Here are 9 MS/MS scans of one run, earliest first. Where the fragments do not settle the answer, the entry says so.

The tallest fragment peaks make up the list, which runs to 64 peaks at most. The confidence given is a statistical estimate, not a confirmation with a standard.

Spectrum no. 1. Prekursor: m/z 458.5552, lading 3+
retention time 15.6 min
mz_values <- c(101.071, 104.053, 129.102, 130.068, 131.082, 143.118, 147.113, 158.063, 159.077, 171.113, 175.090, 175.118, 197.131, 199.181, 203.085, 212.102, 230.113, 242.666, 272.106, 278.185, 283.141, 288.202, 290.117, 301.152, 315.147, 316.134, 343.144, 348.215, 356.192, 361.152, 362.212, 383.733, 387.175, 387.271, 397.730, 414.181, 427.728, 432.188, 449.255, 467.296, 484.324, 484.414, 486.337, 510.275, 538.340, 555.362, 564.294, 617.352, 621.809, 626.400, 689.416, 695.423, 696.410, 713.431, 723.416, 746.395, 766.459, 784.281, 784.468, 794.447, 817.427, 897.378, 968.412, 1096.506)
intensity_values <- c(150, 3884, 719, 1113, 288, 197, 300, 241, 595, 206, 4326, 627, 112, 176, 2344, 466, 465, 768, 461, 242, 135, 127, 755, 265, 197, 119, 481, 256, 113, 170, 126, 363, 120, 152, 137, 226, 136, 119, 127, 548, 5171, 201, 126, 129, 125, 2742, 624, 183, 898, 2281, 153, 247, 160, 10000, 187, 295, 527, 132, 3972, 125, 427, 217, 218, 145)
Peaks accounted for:
y1 147.11
y9++ 564.29
y10++ 621.81
y1-H2O 129.10
imm. M 104.05
Best match: MDFDRAYEAKK (unlikely, 35%); or another sequence or form (likely, 65%)
Likely co-fragmented peptide: MASAAPVIR (2+, m/z 458.26): y1 175.12, b2 203.09, y2 288.20, b3 290.12, b4 361.15, y3 387.27, b5 432.19, y4 484.32, y5 555.36, y6 626.40, y7 713.43, y8 784.47

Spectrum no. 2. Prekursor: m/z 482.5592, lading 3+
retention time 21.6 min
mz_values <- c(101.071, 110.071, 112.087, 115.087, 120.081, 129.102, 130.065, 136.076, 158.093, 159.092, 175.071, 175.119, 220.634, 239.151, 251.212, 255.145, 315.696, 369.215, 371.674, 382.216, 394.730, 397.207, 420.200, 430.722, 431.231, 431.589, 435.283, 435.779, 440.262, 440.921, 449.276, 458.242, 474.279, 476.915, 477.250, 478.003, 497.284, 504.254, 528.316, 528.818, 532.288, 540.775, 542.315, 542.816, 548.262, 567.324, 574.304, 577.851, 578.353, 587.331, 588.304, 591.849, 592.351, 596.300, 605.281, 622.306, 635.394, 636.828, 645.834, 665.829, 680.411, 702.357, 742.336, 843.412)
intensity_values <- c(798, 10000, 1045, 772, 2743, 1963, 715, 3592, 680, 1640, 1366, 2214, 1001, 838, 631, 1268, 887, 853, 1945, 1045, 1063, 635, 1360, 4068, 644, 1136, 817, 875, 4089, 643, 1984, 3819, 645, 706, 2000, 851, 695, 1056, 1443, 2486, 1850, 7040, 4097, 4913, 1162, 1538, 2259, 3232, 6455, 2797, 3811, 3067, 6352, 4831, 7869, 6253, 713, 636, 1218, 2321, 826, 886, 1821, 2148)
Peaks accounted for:
y1 175.12
y8++ 540.78
y9++ 622.31
y10++ 665.83
y1-NH3 158.09
a2 175.07
imm. Q 101.07
imm. R-NH3 112.09
imm. Y 136.08
Best match: DSYYSRLEQER (likely, 65%); or another sequence or form (unlikely, 35%)
Likely co-fragmented peptide: VRFEGRDFPAPR (3+, m/z 482.93): y4 440.26, b4 532.29, y5 587.33, y6 702.36

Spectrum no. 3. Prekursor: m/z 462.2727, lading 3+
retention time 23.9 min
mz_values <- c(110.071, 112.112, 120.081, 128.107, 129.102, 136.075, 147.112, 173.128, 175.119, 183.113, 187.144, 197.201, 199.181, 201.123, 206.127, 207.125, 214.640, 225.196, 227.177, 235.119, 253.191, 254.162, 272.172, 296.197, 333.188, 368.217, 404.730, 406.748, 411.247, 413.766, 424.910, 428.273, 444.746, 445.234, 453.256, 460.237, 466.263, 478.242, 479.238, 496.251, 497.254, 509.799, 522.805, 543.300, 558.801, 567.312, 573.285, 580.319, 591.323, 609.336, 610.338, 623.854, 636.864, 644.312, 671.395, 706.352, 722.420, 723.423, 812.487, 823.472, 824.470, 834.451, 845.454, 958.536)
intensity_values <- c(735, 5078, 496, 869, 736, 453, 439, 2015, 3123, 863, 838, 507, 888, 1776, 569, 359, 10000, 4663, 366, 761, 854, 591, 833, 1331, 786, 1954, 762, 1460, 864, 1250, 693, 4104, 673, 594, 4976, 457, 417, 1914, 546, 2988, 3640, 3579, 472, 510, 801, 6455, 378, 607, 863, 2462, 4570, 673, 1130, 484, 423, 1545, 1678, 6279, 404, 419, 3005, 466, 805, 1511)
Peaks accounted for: none made
Best match: unidentified
A peptide near this m/z would explain some peaks: VTLLYSAR (2+, m/z 461.77): y1 175.12, b2 201.12, y3 333.19, y4 496.25, y5 609.34, y6 722.42, y7 823.47

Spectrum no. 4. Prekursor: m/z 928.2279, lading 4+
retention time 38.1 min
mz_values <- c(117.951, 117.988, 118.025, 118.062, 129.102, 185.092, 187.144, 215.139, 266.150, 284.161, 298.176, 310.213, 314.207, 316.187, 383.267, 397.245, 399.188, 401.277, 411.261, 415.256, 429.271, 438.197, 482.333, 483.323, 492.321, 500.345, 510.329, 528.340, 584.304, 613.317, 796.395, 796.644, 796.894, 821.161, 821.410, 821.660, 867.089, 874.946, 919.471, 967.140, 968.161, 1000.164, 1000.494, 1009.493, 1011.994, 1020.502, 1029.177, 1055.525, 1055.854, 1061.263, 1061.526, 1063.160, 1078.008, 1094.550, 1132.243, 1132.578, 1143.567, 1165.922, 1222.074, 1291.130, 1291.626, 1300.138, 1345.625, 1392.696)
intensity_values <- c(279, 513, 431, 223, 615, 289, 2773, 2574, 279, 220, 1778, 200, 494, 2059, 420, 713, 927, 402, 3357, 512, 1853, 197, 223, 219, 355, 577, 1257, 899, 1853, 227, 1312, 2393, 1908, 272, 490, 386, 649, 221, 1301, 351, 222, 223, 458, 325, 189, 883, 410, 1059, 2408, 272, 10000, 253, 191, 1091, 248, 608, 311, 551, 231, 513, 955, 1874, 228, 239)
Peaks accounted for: none made
Best match: unassigned

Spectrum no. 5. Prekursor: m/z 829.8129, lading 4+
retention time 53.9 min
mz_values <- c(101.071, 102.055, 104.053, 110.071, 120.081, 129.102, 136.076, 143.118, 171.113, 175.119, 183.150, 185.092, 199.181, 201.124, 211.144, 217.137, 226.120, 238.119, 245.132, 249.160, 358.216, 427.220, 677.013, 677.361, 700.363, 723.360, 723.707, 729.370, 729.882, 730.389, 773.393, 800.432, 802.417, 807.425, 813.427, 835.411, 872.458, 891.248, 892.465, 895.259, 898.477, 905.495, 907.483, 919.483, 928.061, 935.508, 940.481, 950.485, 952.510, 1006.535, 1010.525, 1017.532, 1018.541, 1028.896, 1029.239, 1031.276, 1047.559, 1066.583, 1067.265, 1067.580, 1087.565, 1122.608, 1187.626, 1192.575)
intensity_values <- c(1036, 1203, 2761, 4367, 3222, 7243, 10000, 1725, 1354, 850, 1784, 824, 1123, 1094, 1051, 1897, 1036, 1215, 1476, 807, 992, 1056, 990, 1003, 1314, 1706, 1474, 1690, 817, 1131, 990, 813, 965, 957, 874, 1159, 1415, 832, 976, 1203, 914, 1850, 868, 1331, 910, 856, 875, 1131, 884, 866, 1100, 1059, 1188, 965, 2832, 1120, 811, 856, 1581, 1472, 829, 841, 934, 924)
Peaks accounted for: none made
Best match: no confident match

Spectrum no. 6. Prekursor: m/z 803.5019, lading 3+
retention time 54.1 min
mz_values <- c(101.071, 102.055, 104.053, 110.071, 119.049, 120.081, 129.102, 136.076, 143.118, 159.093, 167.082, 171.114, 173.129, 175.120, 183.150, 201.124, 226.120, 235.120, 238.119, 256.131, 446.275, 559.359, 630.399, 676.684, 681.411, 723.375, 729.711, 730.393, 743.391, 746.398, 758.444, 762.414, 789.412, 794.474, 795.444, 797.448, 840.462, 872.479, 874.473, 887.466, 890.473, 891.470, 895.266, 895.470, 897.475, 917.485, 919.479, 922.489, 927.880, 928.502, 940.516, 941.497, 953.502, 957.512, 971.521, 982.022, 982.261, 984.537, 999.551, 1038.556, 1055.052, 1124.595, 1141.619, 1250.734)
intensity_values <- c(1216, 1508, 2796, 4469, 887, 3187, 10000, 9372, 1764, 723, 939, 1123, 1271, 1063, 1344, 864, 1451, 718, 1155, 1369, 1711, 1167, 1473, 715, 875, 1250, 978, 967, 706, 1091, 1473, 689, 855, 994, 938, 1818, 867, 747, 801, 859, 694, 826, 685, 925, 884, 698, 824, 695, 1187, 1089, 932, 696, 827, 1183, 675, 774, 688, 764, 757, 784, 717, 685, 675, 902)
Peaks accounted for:
y3 446.28
y4 559.36
b2++ 129.10
imm. H 110.07
imm. W 159.09
Best match: KKLPPLHLAAAVLAAIGGAGILWK (unlikely, 25%); or MIRVMMLAPVLVILSIILARR (unlikely, 20%); or another sequence or form (possible, 55%)
More than one sequence is compatible with the scan.

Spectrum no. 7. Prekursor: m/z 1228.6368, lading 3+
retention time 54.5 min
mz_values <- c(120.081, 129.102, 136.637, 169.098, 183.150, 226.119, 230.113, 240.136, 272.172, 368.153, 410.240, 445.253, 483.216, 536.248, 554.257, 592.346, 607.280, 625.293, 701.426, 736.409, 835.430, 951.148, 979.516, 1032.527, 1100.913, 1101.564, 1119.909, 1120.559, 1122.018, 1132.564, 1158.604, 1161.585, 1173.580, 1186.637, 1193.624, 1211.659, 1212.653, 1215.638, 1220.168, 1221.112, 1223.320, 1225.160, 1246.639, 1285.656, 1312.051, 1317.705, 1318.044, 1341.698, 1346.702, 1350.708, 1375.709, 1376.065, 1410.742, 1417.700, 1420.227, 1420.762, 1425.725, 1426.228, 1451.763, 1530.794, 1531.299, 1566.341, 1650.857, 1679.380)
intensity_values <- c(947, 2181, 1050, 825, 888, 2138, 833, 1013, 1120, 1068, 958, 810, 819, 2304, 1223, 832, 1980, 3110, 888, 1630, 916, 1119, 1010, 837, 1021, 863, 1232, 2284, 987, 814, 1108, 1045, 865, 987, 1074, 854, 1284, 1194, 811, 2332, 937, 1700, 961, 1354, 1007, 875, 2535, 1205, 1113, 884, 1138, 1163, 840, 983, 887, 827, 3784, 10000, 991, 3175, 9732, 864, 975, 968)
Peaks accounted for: none made
Best match: unknown

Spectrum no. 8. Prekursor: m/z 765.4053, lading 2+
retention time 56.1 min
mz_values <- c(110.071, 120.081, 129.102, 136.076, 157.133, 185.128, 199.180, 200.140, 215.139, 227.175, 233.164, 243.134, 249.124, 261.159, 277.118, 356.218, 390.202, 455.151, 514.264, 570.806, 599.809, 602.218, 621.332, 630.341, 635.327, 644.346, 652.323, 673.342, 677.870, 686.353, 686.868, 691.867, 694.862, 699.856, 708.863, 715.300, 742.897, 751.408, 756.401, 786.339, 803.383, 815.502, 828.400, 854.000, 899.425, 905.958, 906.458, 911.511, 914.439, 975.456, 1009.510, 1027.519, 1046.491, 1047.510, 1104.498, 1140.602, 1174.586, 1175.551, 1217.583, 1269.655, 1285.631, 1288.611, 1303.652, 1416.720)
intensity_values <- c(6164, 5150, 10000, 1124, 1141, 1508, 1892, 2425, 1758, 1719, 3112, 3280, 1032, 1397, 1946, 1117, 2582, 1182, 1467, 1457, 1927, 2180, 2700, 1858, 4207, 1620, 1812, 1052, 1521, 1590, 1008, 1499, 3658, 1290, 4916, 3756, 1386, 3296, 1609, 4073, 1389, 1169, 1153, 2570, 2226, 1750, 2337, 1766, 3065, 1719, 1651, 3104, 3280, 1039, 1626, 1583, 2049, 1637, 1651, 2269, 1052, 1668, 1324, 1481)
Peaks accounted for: none made
Best match: no peptide assigned

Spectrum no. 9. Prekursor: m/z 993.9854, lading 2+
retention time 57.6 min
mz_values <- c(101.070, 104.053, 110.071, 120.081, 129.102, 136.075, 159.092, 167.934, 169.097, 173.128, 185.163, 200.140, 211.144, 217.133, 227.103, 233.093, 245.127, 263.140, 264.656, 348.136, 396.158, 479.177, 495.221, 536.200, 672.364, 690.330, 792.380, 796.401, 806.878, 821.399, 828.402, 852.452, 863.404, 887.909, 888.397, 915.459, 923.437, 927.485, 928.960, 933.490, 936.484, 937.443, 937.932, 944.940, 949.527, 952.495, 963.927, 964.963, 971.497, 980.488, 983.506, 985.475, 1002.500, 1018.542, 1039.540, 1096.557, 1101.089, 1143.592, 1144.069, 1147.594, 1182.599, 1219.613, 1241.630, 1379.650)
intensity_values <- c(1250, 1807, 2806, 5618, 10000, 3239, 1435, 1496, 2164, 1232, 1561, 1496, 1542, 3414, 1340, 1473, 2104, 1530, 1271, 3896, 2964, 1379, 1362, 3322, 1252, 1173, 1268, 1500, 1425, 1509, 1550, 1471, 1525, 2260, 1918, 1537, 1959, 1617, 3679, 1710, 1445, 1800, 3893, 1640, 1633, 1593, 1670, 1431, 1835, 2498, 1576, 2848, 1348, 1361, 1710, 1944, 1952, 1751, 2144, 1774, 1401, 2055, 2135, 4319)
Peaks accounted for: none made
Best match: no reliable match

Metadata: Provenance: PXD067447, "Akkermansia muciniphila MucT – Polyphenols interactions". The sample comes from Akkermansia muciniphila ATCC BAA-835. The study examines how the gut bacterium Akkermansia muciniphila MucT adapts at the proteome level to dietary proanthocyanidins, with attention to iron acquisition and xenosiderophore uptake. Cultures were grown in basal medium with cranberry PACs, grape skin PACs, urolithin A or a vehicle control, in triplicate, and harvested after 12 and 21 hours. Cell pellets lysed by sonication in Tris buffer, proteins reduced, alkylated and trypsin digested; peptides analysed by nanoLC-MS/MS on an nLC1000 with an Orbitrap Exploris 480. Experimental condition: strain: MucT (ATCC BAA-835); material: cells; medium: basal medium; treatment: vehicle control; time: 12 h. Protease for the digest: trypsin. Acquired on Orbitrap Exploris 480 with HCD.